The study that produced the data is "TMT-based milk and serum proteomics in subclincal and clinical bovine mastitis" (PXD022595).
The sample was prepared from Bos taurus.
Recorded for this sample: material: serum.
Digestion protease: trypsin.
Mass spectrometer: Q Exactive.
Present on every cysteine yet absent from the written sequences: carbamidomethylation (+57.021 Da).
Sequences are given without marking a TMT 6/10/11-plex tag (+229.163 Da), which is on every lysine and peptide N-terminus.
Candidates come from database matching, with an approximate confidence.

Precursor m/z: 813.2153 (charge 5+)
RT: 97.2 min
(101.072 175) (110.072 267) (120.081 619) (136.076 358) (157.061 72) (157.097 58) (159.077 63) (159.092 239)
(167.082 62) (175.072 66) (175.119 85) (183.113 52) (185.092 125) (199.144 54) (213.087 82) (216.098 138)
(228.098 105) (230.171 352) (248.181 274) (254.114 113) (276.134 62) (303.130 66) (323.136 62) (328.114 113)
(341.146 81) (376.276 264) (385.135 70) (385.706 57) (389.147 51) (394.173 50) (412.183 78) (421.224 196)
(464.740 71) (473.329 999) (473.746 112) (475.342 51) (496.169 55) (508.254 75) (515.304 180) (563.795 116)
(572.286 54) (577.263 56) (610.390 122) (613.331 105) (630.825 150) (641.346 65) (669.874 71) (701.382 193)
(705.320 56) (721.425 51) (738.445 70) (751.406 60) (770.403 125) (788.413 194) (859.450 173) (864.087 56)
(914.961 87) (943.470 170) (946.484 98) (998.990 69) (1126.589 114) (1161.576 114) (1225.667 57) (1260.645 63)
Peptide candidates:
- DGLWSASSQVVLPSSSAFQGPDDYLVCEVQHPK, probability 99%
Modified residues: only the fixed ones | Elemental formula: C175[13C]8H279N43[15N]2O57S | Precursor error: +3.8 ppm | Share of listed intensity explained: 78% | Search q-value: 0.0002 | Residues the ladder does not order: D1-L3, S8-Q9, V11-L12, P13-Q19, P21-D23, C27-V29
Explained peaks: {"imm(Q)": 101.072, "imm(H)": 110.072, "imm(F)": 120.081, "imm(Y)": 136.076, "int. SS-H2O": 157.061, "int. PS-CO": 157.097, "int. SA": 159.077, "imm(W)": 159.092, "int. PS-H2O": 167.082, "int. SS": 175.072, "int. PS": 185.092, "int. VV": 199.144, "int. PD": 213.087, "int. SQ": 216.098, "whole tag": 230.171, "int. FQ": 276.134, "int. SSQ": 303.130, "int. PDD": 328.114, "y1": 376.276, "int. GPDD": 385.135, "int. VCE": 389.147, "y2": 473.329, "b3": 515.304, "y7++": 563.795, "int. PSSSAF": 577.263, "y3": 610.390, "y8++": 613.331, "y9++": 669.874, "b4": 701.382, "y4-NH3": 721.425, "y4": 738.445, "y10++": 751.406, "b5-H2O": 770.403, "b5": 788.413, "b6": 859.450, "y21+++": 864.087, "y13++": 914.961, "y14++": 943.470, "b7": 946.484, "y15-NH3++": 998.990, "y7": 1126.589, "b9": 1161.576, "y8": 1225.667, "b10": 1260.645}